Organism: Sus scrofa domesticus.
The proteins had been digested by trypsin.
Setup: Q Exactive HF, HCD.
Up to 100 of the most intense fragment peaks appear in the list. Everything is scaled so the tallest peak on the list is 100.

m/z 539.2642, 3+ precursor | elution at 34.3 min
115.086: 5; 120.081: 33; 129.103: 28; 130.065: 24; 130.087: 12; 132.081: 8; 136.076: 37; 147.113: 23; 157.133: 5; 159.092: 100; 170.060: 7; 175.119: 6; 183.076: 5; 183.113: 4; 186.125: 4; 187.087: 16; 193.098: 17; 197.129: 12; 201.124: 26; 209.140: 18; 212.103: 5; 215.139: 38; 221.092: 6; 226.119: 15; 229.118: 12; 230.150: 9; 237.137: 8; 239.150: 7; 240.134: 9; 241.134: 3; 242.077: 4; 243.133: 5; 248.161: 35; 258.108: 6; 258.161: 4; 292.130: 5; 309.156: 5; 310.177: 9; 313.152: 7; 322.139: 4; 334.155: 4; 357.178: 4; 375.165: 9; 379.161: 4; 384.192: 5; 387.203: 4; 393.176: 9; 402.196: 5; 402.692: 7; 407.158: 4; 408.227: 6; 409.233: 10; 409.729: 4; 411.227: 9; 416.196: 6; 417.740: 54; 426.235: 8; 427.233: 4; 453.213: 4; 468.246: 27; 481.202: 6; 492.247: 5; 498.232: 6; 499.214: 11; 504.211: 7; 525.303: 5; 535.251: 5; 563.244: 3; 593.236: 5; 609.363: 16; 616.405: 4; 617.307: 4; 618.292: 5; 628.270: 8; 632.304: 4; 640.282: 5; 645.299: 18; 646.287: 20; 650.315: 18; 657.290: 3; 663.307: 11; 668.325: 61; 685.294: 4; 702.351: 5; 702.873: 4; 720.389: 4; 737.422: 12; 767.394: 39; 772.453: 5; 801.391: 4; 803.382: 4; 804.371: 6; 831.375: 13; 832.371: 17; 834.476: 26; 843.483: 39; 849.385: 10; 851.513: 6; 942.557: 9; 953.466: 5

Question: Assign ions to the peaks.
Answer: 147.113 = y1 +K, 248.161 = y2 +T, 411.227 = y3 +Y, 468.246 = y4 +G, 668.325 = y6 +EA, 767.394 = y7 +V, 953.466 = y8 +W, 663.307 = b6, 849.385 = b7 +W, 129.103 = y1-H2O, 130.087 = y1-NH3, 230.150 = y2-H2O, 650.315 = y6-H2O, 239.150 = b2-H2O, 240.134 = b2-NH3, 384.192 = b4-NH3, 498.232 = b5-H2O, 499.214 = b5-NH3, 645.299 = b6-H2O, 646.287 = b6-NH3, 831.375 = b7-H2O, 832.371 = b7-NH3, 416.196 = b7-H2O(2+), 186.125 = int. KG, 193.098 = int. GY-CO, 201.124 = int. VE-CO, 221.092 = int. GY, 229.118 = int. VE, 258.108 = int. EAG, 292.130 = int. AGY, 322.139 = int. GYT, 334.155 = int. FW, 357.178 = int. VEAG, 393.176 = int. AGYT, 407.158 = int. GSDF, 120.081 = F immonium, 136.076 = Y immonium, 159.092 = W immonium

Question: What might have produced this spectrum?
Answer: QKGSDFWVEAGYTK (very high, 99%)

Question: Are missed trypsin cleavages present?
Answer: 1 (after K2).

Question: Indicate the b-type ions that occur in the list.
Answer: b6 and b7.